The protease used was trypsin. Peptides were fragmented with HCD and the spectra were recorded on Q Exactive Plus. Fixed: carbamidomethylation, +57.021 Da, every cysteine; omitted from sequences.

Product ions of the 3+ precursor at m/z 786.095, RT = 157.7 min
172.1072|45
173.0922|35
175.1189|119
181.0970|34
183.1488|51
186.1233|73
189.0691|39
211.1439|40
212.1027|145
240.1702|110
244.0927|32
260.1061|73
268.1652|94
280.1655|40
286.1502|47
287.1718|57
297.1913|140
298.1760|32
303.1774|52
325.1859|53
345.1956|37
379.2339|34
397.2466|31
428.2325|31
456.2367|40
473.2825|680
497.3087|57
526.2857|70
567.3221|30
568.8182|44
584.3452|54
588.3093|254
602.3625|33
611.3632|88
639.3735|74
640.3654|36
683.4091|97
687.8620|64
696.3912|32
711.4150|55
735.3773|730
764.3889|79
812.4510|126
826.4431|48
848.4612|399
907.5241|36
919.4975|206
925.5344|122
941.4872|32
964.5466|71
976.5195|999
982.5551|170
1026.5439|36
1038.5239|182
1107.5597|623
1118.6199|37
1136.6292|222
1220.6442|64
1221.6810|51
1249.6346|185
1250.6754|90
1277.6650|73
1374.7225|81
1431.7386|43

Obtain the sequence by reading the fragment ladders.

Precursor (3+) at m/z 786.095: neutral mass 2355.263 Da.

From a start of water plus a proton (19.018), the y ions read from the C-terminal end:
y1 175.1189: +156.1011 = R
y2 303.1774: +128.0585 = Q
y4 473.2825: +170.1051 = a gap (could be A + V, or G + L/I, in either order)
y5 588.3093: +115.0268 = D
y6 735.3773: +147.0680 = F
y7 848.4612: +113.0839 = L/I
y8 919.4975: +71.0363 = A
y9 976.5195: +57.0220 = G
y10 1107.5597: +131.0402 = M
y11 1220.6442: +113.0845 = L/I
y12 1277.6650: +57.0208 = G
y13 1374.7225: +97.0575 = P
y14 1431.7386: +57.0161 = G
Difference between MH+ and the last y ion: 924.53 = an unassigned stretch

b ions: N-terminus first, starting mass one proton (1.007):
b? 287.1718: +286.1645 = an unassigned stretch
b? 497.3087: +210.1369 = a gap (could be L/I + P, in either order)
b? 584.3452: +87.0365 = S
b? 683.4091: +99.0639 = V
b? 812.4510: +129.0419 = E
b? 925.5344: +113.0834 = L/I
b? 982.5551: +57.0207 = G
b? 1136.6292: +154.0741 = a gap (could be G + P, in either order)

Result: {286.1645}{210.1369}SVELGPGLMGALFD{170.1051}QR, incomplete where a mass is shown. Leu and Ile weigh the same, so both are written L.

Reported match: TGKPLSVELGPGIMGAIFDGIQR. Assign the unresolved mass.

286.1645 = TGK (calculated 286.164)
210.1369 = PL (calculated 210.137)
170.1051 = GI (calculated 170.106)
The peptide's calculated mass is 2355.262 Da.

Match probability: 0.99
Peak labels: 175.12 = y1 | 303.18 = y2 | 473.28 = y4 | 588.31 = y5 | 735.38 = y6 | 848.46 = y7 | 919.50 = y8 | 976.52 = y9 | 1107.56 = y10 | 1220.64 = y11 | 1277.67 = y12 | 1374.72 = y13 | 687.86 = y13++ | 1431.74 = y14 | 287.17 = b3 | 497.31 = b5 | 584.35 = b6 | 683.41 = b7 | 812.45 = b8 | 925.53 = b9 | 982.56 = b10 | 1136.63 = b12 | 568.82 = b12++ | 286.15 = y2-NH3 | 1026.54 = y20-H2O++ | 907.52 = b9-H2O | 964.55 = b10-H2O | 1118.62 = b12-H2O | 183.15 = int(PL-CO) | 186.12 = int(GK) | 189.07 = int(MG) | 211.14 = int(PL) | 212.10 = int(GPG) | 260.11 = int(MGA) | 268.17 = int(LGP) | 280.17 = int(PLS-H2O) | 298.18 = int(PLS) | 325.19 = int(LGPG) | 397.25 = int(PLSV) | 526.29 = int(PLSVE) | 639.37 = int(PLSVEL)